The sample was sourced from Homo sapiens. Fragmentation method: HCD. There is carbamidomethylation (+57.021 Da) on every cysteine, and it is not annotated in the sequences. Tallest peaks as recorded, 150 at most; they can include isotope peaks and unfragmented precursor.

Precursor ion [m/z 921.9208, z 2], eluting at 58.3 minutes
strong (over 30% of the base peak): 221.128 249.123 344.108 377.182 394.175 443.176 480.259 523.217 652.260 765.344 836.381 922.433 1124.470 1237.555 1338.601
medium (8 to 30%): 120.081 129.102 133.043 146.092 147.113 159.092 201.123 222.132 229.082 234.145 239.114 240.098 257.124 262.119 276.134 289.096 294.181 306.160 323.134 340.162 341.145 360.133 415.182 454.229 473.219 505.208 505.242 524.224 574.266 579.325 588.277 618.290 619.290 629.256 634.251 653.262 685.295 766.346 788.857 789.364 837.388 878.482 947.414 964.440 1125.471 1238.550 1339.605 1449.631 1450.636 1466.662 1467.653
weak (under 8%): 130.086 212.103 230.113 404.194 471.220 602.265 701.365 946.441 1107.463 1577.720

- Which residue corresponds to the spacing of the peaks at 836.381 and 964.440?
  With a residue mass of 128.059, glutamine (Q) matches the gap of 128.059.

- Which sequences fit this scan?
  1. TFQQTLCQALEECSK | confident, 99%

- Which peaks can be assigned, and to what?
  120.081 (immonium F); 129.102 (y1-H2O); 130.086 (y1-NH3); 133.043 (immonium C(cam)); 147.113 (y1); 212.103 (internal-QT-H2O); 221.128 (a2); 222.132 (a2 isotope); 230.113 (internal-QT); 234.145 (y2); 249.123 (b2); 257.124 (internal-QQ); 276.134 (internal-FQ); 289.096 (internal-CQ); 360.133 (internal-CQA); 377.182 (b3); 394.175 (y3); 404.194 (internal-FQQ); 473.219 (internal-LCQA); 505.208 (y4-H2O); 505.242 (b4); 523.217 (y4); 524.224 (y4 isotope); 588.277 (b5-H2O); 634.251 (y5-H2O); 652.260 (y5); 653.262 (y5 isotope); 701.365 (b6-H2O); 765.344 (y6); 766.346 (y6 isotope); 788.857 (y13-H2O(2+)); 789.364 (y13-H2O(2+) isotope); 836.381 (y7); 837.388 (y7 isotope); 947.414 (y8-NH3); 964.440 (y8); 1124.470 (y9); 1125.471 (y9 isotope); 1237.555 (y10); 1238.550 (y10 isotope); 1338.601 (y11); 1339.605 (y11 isotope); 1449.631 (y12-NH3); 1450.636 (y12-NH3 isotope); 1466.662 (y12); 1467.653 (y12 isotope)